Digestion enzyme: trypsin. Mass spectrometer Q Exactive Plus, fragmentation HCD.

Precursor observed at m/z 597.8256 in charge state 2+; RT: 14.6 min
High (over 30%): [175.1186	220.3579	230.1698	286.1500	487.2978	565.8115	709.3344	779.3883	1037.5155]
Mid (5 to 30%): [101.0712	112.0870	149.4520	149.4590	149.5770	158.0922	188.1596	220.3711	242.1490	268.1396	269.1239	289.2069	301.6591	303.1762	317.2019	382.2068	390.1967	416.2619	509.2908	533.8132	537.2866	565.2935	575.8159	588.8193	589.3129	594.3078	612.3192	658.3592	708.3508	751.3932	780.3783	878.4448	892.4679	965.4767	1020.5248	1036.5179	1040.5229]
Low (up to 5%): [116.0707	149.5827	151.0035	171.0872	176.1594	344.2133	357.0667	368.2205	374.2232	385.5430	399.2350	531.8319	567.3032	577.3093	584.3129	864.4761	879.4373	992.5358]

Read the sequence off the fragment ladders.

Precursor m/z = 597.8256, charge = 2+, neutral mass = 1193.637 Da.

The y-ion series, read from the C-terminus, with a start of 19.018 (water plus a proton):
y1 175.1186: +156.1008 = R
y2 303.1762: +128.0576 = Q
y3 416.2619: +113.0857 = L/I
y4 487.2978: +71.0359 = A
y6 658.3592: +171.0614 = a gap that fits G + N (order open)
y8 878.4448: +220.0856 = a gap that fits G + Y (order open)
Intact peptide (MH+) less the final y ion: 316.20 = S with the terminal +229.16

b series, read from the N-terminus, starting from a proton (1.007):
b1 317.2019: +316.1946 = S with the terminal +229.16
b2 374.2232: +57.0213 = G
b3 537.2866: +163.0634 = Y
b4 594.3078: +57.0212 = G
b5 708.3508: +114.0430 = N
b6 779.3883: +71.0375 = A
b7 892.4679: +113.0796 = L/I
b8 1020.5248: +128.0569 = Q
From the final b ion to the full peptide (MH+, water subtracted): 156.11 = R

It matches (tmt)-SGYGNALQR, which is 1193.636 Da by calculation. These steps cannot tell L from I.

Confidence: secure, 99%
Ions assigned: 101.0712 imm. Q; 112.0870 imm. R-NH3; 158.0922 y1-NH3; 175.1186 y1; 230.1698 whole tag; 242.1490 LQ internal; 286.1500 y2-NH3; 289.2069 a1; 303.1762 y2; 317.2019 b1; 374.2232 b2; 399.2350 y3-NH3; 416.2619 y3; 487.2978 y4; 509.2908 a3; 537.2866 b3; 584.3129 y5-NH3; 588.8193 precursor-H2O++; 589.3129 precursor-NH3++; 594.3078 b4; 658.3592 y6; 708.3508 b5; 751.3932 a6; 779.3883 b6; 864.4761 a7; 878.4448 y8; 892.4679 b7; 992.5358 a8; 1020.5248 b8